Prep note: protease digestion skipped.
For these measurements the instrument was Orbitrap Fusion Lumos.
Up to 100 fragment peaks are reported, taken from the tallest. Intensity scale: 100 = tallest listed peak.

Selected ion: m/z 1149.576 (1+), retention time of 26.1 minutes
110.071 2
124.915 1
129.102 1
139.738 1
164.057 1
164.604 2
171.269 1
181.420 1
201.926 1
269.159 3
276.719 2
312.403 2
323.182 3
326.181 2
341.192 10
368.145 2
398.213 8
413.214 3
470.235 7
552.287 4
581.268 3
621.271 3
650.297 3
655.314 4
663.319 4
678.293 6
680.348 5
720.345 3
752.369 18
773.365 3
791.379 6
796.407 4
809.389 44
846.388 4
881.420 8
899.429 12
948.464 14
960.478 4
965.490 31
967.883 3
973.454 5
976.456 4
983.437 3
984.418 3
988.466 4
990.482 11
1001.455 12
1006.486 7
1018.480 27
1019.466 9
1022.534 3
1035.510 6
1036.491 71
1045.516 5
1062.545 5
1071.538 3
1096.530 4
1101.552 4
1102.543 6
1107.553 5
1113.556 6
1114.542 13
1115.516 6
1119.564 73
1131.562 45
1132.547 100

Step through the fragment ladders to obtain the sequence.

In neutral form, the 1+ precursor at m/z 1149.576 has a mass of 1148.569 Da.

Stepping through the y ions from the C-terminus, beginning from water plus a proton (19.018):
y2 269.159: +250.141 = a gap that could be H + L/I
y3 326.181: +57.022 = G
y4 413.214: +87.033 = S
y5 470.235: +57.021 = G
y7 655.314: +185.079 = a gap that could be A + N, or G + Q
y8 752.369: +97.055 = P
y9 809.389: +57.020 = G
y10 965.490: +156.101 = R
y11 1062.545: +97.055 = P
The last y ion falls 87.03 short of MH+, which corresponds to S

With a proton (1.007) as the starting point, the b ladder from the N-terminus reads:
b 341.192: +340.185 = an unassigned stretch
b 398.213: +57.021 = G
b 552.287: +154.074 = a gap that could be G + P
b 680.348: +128.061 = Q
b 881.420: +201.072 = a gap that could be N + S
b 1018.480: +137.060 = H
(MH+ - H2O) less the final b ion: 113.09 = L/I

Joining the ladders at b 552.287 and y 655.314: 57.02 = G

Result: SPRGPGQGSGHL, 1148.569 Da (calculated). Caveat: nothing in these steps tells L from I.

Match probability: 99%
Peak assignments:
110.071	imm H
269.159	y2+
326.181	y3+
341.192	b3+
398.213	b4+
413.214	y4+
470.235	y5+
552.287	b6+
581.268	y6-NH3+
655.314	y7+
663.319	b7-NH3+
680.348	b7+
720.345	b8-NH3+
752.369	y8+
791.379	y9-H2O+
809.389	y9+
881.420	b10+
948.464	y10-NH3+
965.490	y10+
990.482	a11+
1001.455	b11-NH3+
1018.480	b11+
1045.516	y11-NH3+
1062.545	y11+
1131.562	parent-H2O+
1132.547	parent-NH3+